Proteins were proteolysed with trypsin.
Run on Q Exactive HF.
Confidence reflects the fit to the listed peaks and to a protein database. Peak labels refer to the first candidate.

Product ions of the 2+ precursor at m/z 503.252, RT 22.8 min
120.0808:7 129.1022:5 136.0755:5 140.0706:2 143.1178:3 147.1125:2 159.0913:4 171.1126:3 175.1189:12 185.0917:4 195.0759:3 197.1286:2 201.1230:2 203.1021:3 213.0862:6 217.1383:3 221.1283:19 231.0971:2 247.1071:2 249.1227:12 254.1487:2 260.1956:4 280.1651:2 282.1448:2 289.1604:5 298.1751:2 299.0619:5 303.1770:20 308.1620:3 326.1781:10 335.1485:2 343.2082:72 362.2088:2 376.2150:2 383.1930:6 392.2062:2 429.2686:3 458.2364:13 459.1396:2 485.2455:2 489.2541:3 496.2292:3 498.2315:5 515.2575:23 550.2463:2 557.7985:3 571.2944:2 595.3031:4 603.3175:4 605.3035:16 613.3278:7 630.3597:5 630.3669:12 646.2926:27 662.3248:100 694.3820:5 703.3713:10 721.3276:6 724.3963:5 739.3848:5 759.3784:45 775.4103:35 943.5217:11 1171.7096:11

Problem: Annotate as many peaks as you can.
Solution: 175.1189 y1 +R | 343.2082 y3 +PA | 458.2364 y4 +D | 605.3035 y5 +F | 662.3248 y6 +G | 775.4103 y7 +L | 231.0971 b2 +ET | 326.1781 y3-NH3 | 213.0862 b2-H2O | 383.1930 b4-H2O | 203.1021 a2 | 143.1178 int. LG-CO | 171.1126 int. LG | 120.0808 imm. F

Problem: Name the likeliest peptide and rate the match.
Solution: ETLGFDPAR
Match probability: 99%

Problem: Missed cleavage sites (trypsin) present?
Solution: Missed cleavages: none.